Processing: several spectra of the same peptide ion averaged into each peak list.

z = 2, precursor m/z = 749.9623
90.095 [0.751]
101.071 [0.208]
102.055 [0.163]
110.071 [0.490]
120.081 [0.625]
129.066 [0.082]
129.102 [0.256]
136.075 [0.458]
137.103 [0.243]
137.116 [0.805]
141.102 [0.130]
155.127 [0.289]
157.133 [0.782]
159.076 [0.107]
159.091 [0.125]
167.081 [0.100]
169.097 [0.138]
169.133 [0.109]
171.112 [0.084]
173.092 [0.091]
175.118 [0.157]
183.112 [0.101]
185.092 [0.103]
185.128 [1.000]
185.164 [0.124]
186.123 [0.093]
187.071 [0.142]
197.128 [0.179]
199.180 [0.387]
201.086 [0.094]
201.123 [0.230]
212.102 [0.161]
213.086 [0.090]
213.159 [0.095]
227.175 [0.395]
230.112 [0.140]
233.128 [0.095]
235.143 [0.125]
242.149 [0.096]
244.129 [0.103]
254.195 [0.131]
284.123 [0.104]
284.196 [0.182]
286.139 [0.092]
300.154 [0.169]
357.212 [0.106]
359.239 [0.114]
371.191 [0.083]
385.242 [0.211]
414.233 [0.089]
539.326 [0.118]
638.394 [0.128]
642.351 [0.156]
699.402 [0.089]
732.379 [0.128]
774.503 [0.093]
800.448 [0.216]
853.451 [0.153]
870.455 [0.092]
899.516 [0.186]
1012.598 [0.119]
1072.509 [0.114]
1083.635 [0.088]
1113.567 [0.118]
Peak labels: 102.06 imm E; 137.12 y1-H2O; 155.13 y1; 157.13 a2; 185.13 b2; 242.15 int(AGL); 254.20 y2; 284.20 b3; 286.14 int(GDI); 300.15 int(VEA); 371.19 int(VEAA); 539.33 y5; 638.39 y6; 774.50 y7
Possible peptides:
1. AIVEAAGLK(+8.01)VGDIVK(+8.01): confident
Molecular formula: C55[13C]12H119N13[15N]4O20
Protein: 2-iminobutanoate/2-iminopropanoate deaminase (ridA, P0AF93)
Residues: 59-73

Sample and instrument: The material is from Escherichia coli. Note that fragmentation was by HCD.